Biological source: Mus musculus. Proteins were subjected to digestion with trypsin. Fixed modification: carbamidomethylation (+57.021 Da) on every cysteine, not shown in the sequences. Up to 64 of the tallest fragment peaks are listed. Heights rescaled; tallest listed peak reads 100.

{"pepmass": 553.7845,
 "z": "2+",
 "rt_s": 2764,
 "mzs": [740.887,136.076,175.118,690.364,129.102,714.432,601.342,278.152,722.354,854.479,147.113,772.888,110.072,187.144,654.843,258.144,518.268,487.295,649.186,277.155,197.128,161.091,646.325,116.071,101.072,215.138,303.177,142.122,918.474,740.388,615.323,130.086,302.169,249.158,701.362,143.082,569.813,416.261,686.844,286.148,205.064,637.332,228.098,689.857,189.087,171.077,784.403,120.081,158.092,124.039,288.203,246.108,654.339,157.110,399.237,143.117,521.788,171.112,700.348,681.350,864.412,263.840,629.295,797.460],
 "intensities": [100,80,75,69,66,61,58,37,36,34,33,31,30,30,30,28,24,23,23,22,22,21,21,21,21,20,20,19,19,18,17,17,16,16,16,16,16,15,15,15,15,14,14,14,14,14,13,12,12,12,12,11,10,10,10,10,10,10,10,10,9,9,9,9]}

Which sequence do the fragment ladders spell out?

The neutral mass of the precursor (m/z 553.7845, 2+) is 1105.554 Da.

From a start of water plus a proton (19.018), the y ions read from the C-terminal end:
y1 175.118: +156.100 = R
y2 303.177: +128.059 = Q
y3 416.261: +113.084 = L/I
y4 487.295: +71.034 = A
y5 601.342: +114.047 = N
y? 918.474: +317.132 = a gap, perhaps M + W
MH+ exceeds the last y ion by 188.09, corresponding to a gap, perhaps S + T

b ladder as read from the N-terminus, with a proton (1.007) as the base:
b2 189.087: +188.080 = a gap, perhaps G + M, or S + T
b3 246.108: +57.021 = G

Given the precursor mass, the b ion at 246.108 and the y ion at 601.342 break bonds that are 260.12 apart: a gap, perhaps L/I + M(+15.99), or P + Y

From these steps alone: {188.080}G{260.12}NALQR. Read L as L or I.

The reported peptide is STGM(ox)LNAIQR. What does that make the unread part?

ST accounts for the 188.080 gap (calc. 188.080).
M(ox)L accounts for the 260.12 gap (calc. 260.119).
Calculated mass 1105.555 Da; observed 1105.554 Da.

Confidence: 99%
Fragment assignments: 101.07 (Imm-Q), 157.11 (y1-H2O), 158.09 (y1-NH3), 161.09 (a2), 171.08 (b2-H2O), 175.12 (y1), 189.09 (b2), 228.10 (b3-H2O), 246.11 (b3), 286.15 (y2-NH3), 303.18 (y2), 399.24 (y3-NH3), 416.26 (y3), 487.30 (y4), 521.79 (precursor-CH4SO++), 601.34 (y5), 740.39 (b8-CH4SO), 797.46 (y7-CH4SO), 854.48 (y8-CH4SO), 918.47 (y8)